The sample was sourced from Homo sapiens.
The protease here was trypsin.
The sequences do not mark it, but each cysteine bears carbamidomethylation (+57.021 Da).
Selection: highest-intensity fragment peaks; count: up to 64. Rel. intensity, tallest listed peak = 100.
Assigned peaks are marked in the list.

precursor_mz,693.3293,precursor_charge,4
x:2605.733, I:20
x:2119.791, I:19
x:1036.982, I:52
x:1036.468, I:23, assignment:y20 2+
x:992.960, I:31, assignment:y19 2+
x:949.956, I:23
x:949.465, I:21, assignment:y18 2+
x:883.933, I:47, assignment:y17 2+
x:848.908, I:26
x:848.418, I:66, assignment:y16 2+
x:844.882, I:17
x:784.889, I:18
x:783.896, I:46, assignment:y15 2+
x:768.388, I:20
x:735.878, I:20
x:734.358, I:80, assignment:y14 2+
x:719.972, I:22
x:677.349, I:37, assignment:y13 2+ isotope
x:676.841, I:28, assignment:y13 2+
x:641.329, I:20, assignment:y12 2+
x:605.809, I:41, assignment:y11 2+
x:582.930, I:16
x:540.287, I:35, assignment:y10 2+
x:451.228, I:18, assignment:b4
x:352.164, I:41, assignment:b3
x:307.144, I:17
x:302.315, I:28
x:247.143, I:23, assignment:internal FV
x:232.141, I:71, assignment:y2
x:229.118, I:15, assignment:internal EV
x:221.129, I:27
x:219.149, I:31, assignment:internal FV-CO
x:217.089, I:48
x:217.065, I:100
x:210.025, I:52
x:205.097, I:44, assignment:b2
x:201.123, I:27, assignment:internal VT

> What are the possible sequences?
FGFVTFSSMAEVDAAMAARPHSIDGR
Assignment confidence: very strong

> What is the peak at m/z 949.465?
m/z 949.465 is assigned as y18 2+, that is, the last 18 residues (MAEVDAAMAARPHSIDGR), charge 2+.

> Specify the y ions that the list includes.
y2, y10, y11, y12, y13, y14, y15, y16, y17, y18, y19 and y20.

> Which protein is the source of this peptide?
Heterogeneous nuclear ribonucleoproteins A2/B1 (HNRNPA2B1, P22626), residues 64 to 89.

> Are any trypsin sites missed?
No missed sites.